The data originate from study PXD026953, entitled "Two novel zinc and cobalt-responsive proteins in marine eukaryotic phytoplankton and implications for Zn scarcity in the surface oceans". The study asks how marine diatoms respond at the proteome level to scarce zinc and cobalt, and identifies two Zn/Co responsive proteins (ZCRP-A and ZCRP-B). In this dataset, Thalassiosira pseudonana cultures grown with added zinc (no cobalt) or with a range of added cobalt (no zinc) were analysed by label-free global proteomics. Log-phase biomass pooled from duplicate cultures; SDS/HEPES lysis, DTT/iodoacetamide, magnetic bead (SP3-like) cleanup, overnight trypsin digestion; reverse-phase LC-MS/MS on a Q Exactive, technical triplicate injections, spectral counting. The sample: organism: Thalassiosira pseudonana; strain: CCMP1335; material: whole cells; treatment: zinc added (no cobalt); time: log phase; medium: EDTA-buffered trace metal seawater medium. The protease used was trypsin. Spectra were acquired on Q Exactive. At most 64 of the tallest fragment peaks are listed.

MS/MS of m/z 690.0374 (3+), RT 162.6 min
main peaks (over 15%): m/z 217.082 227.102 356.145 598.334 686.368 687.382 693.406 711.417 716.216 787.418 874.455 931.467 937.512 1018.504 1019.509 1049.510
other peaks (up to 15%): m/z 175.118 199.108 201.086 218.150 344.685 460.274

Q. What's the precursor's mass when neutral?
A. 2067.090 Da [(m/z − 1.00728) × 3].

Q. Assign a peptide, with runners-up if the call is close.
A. IFLHSLPELSGSTPEEIAK, very high

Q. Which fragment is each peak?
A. 199.11 internal TP, 218.15 y2, 227.10 internal PE, 356.15 internal PEE, 460.27 y4, 598.33 b5, 686.37 y6, 693.41 b6-18, 711.42 b6, 787.42 y7, 874.46 y8, 931.47 y9, 937.51 b8, 1018.50 y10

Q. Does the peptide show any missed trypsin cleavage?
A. No site was missed.

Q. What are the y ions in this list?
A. y2, y4, y6, y7, y8, y9 and y10.

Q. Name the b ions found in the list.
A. b5, b6 and b8.